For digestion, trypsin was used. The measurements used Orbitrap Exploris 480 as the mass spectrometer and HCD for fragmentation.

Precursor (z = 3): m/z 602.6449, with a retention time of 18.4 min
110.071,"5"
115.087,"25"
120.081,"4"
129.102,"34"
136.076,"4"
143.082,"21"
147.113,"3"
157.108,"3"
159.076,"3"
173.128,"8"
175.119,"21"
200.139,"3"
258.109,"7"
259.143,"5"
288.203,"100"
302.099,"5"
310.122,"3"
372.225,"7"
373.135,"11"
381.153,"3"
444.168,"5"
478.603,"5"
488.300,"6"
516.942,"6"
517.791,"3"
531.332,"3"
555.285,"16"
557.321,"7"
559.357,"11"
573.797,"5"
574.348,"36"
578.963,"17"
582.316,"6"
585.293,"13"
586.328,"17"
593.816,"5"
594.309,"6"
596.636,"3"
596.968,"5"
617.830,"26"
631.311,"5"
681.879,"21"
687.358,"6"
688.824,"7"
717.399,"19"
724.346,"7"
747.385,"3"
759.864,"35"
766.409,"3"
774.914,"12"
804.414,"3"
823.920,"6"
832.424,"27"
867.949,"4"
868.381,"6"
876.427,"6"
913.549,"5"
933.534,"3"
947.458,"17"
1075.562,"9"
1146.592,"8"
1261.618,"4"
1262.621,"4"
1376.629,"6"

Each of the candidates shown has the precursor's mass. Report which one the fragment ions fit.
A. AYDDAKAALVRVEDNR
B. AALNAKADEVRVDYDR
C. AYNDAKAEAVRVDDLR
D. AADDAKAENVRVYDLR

D, sequence AADDAKAENVRVYDLR. Totals of matched b and y ions: 2 for A, 4 for B, 4 for C and 15 for D.

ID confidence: very high, 99%
Explained peaks:
- 115.087: a2
- 136.076: imm(Y)
- 143.082: b2
- 157.108: y1-H2O
- 175.119: y1
- 200.139: internal AK
- 258.109: b3
- 288.203: y2
- 302.099: internal ADD
- 373.135: b4
- 444.168: b5
- 516.942: y13+++
- 517.791: y8++
- 555.285: y14+++
- 573.797: y9-NH3++
- 578.963: y15+++
- 582.316: y9++
- 596.636: p-H2O+++
- 596.968: p-NH3+++
- 617.830: y10++
- 681.879: y11++
- 717.399: y12++
- 759.864: b14++
- 774.914: y13++
- 832.424: y14++
- 867.949: y15++
- 868.381: b9-H2O
- 1146.592: y9-NH3